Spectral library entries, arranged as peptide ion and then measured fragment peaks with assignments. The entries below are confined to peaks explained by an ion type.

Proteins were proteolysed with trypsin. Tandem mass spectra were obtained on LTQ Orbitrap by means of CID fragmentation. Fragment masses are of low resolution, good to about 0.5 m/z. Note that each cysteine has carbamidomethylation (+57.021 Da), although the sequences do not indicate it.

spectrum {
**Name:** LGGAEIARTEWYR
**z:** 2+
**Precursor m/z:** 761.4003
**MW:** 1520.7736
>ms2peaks
peak 1347.3 I=0.461 <b12>
peak 1184.3 I=0.288 <b11>
peak 1077.5 I=0.284 <y8-17>
peak 999.4 I=0.446 <b10 M+1>
peak 998.3 I=1.000 <b10>
peak 981.4 I=0.108 <y7>
peak 965.5 I=0.230 <y7-17 M+1>
peak 964.3 I=0.602 <y7-17>
peak 893.3 I=0.110 <y6-17>
peak 768.4 I=0.093 <b8>
peak 754.3 I=0.276 <y5>
peak 705.0 I=0.091 <y12(2+)>
peak 547.9 I=0.471 <y8(2+)>
peak 541.1 I=0.059 <b6>
peak 525.3 I=0.141 <y3 M+1>
peak 524.3 I=0.500 <y3>
peak 513.1 I=0.068 <a6>
peak 410.0 I=0.064 <b5-18>
peak 400.0 I=0.076 <a5>
}
Estimated confidence: 99%